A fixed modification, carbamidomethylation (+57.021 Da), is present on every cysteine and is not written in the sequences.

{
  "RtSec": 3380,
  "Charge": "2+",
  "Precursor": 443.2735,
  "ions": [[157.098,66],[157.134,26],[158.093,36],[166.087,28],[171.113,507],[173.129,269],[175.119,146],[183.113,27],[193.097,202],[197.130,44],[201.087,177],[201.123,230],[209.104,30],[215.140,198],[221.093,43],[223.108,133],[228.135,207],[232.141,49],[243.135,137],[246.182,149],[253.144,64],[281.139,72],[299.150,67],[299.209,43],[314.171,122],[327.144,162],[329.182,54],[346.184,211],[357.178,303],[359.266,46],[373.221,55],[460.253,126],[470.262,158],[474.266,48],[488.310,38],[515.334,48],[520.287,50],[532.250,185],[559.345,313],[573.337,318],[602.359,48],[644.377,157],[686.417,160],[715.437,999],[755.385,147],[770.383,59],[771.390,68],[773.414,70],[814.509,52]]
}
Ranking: {"AVGVAEIVK": "confident, 99%"}
PTMs: none | Intensity explained: 39% | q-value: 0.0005 | Protein: Succinate--CoA ligase [ADP-forming] subunit beta, mitochondrial (SCS1, B8BS06) | Protein positions: 395-403 | Neutral mass: 884.532 Da | Order not fixed by the main ion series: V8-K9
Explained peaks: y7 at 715.44, b2 at 171.11, y5 at 559.35, int GVAE at 357.18, b3 at 228.14, y2 at 246.18, int AEI at 314.17, y8 at 814.51, y3 at 359.27, y4 at 488.31

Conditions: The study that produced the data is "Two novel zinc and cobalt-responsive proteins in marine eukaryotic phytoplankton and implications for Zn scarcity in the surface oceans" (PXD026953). Sample details: organism: Thalassiosira pseudonana; strain: CCMP1335; material: whole cells; treatment: cobalt added (no zinc); time: log phase; medium: EDTA-buffered trace metal seawater medium. Peptides were produced with trypsin as the protease. Instrument: Q Exactive.